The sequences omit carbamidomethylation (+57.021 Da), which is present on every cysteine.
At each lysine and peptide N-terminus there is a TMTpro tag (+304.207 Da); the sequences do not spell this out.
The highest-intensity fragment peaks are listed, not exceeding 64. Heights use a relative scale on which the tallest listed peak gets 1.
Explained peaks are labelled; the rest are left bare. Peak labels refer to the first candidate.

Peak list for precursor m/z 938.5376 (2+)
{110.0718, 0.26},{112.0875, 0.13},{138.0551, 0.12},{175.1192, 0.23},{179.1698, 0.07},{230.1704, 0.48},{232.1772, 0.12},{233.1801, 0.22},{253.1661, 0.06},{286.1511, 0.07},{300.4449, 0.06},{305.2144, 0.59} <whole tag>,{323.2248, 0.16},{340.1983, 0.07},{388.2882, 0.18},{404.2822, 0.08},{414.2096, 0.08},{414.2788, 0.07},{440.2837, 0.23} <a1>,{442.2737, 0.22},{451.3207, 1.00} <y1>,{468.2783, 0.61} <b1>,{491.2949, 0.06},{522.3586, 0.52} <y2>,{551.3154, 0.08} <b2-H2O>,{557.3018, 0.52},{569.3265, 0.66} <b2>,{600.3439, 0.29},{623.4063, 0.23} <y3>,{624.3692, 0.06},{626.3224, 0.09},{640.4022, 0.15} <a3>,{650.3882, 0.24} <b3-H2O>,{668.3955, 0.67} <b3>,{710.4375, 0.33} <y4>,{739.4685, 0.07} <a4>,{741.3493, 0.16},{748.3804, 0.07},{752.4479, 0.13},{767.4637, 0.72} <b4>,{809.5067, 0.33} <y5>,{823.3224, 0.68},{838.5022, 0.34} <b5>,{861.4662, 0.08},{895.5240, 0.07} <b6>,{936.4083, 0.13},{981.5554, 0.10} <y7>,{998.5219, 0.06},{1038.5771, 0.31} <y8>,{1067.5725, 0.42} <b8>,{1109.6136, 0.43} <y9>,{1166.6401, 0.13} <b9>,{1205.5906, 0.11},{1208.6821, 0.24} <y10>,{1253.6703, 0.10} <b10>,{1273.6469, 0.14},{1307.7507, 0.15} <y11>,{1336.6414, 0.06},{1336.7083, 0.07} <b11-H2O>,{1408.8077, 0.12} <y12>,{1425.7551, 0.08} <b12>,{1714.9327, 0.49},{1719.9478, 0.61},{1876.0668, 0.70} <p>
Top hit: YTVVAGGN[+0.9840]VSTAK
Est. probability: 98%
Modifications: deamidation on N8
Elemental formula: C71[13C]14H140N16[15N]4O26
Cleavages seen: 11 of 12
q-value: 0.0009
Protein match: Titin (TTN, Q8WZ42)
Observed mass: 1875.061 Da
Residues the ladder does not order: G7-N8

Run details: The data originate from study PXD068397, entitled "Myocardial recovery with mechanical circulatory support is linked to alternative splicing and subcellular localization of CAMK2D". Sampled organism(s): Homo sapiens. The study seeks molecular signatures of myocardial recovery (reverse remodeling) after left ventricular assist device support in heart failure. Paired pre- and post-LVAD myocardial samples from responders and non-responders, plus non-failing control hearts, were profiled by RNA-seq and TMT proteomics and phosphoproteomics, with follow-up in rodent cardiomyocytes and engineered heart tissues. Digestion of the proteins employed trypsin. Analysis was carried out on Q Exactive HF-X. Charge deconvolution was applied to those fragments whose charge was readable.